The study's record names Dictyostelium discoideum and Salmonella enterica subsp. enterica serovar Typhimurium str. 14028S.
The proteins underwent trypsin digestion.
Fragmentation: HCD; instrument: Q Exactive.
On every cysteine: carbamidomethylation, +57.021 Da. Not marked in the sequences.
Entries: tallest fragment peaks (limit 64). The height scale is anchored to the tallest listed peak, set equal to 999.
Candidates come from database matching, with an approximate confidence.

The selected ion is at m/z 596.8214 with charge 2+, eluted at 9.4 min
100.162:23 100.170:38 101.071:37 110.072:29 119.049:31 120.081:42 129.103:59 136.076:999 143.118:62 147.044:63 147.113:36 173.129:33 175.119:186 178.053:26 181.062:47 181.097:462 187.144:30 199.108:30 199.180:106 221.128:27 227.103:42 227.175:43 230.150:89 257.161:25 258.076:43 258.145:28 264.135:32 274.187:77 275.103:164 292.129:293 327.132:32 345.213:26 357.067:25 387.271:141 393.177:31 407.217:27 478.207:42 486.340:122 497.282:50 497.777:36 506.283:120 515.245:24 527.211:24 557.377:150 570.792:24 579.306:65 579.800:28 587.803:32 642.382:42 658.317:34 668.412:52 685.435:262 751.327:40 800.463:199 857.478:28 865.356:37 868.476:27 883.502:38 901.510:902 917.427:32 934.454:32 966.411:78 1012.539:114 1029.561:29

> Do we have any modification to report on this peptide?
No, none.

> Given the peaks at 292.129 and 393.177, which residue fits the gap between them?
The difference is 101.048, which corresponds to threonine (T), residue mass 101.048.

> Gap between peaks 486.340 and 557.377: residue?
Measured gap 71.037 versus residue mass 71.037: a match to alanine (A).

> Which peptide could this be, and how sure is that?
YQTDQAVIVR, 0.99

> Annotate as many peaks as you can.
175.119 is y1 | 274.187 is y2 | 387.271 is y3 | 486.340 is y4 | 557.377 is y5 | 685.435 is y6 | 800.463 is y7 | 901.510 is y8 | 1029.561 is y9 | 292.129 is b2 | 393.177 is b3 | 257.161 is y2-NH3 | 668.412 is y6-NH3 | 883.502 is y8-H2O | 1012.539 is y9-NH3 | 506.283 is y9-H2O 2+ | 275.103 is b2-NH3 | 264.135 is a2 | 101.071 is immonium Q | 136.076 is immonium Y

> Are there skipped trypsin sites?
None.

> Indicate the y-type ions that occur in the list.
y1, y2, y3, y4, y5, y6, y7, y8 and y9.

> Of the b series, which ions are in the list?
b2 and b3.

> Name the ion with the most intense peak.
Assignment for m/z 136.076: immonium Y, i.e. the immonium ion of tyrosine.